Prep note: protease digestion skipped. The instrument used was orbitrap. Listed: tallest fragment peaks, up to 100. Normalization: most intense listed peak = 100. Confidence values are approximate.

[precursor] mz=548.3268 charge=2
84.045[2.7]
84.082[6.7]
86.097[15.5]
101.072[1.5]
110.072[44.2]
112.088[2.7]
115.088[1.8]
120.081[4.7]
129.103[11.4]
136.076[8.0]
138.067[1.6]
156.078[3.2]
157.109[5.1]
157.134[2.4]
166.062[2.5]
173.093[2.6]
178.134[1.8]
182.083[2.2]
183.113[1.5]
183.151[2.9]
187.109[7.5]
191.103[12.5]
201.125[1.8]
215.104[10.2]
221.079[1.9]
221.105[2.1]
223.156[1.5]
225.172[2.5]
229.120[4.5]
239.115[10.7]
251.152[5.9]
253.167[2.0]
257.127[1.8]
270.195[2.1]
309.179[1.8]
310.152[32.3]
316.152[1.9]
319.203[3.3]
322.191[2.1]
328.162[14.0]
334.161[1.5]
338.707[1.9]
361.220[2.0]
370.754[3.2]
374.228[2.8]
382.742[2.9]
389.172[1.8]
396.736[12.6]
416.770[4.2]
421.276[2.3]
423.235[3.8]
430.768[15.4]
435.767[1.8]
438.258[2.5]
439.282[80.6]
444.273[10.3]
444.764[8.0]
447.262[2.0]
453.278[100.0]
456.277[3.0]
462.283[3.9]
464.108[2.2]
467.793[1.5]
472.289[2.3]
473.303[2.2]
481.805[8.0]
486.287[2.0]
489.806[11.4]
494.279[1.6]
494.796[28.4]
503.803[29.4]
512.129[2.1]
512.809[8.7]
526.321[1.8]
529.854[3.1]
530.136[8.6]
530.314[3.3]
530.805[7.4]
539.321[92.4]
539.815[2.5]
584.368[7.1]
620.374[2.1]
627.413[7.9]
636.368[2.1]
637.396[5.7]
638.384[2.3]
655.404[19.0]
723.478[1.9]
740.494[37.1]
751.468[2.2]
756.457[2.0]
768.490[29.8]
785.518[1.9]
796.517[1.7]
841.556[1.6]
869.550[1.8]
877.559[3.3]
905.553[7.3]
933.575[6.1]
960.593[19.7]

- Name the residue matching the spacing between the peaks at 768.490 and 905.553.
  The interval measures 137.063 and matches histidine (H), residue mass 137.059.

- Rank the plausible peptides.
  RLWKAIHTA
How sure: 99%

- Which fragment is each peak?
  - 84.082: imm K-NH3
- 86.097: imm L/I
- 110.072: imm H
- 112.088: imm R-NH3
- 173.093: y2-H2O
- 191.103: y2
- 221.105: int HT-H2O
- 223.156: int IH-CO
- 239.115: int HT
- 251.152: int IH
- 253.167: b2-NH3
- 270.195: b2
- 310.152: y3-H2O
- 319.203: b5-H2O^2
- 322.191: int AIH
- 328.162: y3
- 423.235: y4-H2O
- 438.258: b3-H2O
- 444.273: b7-H2O^2
- 444.764: b7-NH3^2
- 453.278: b7^2
- 456.277: b3
- 494.279: y5-H2O
- 494.796: b8-H2O^2
- 503.803: b8^2
- 539.321: precursor-H2O^2
- 539.815: precursor-NH3^2
- 584.368: b4
- 627.413: a5
- 637.396: b5-H2O
- 638.384: b5-NH3
- 655.404: b5
- 740.494: a6
- 751.468: b6-NH3
- 768.490: b6
- 877.559: a7
- 905.553: b7

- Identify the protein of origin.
  Transducin beta-like protein 3 (TBL3, Q12788), residues 102 to 110.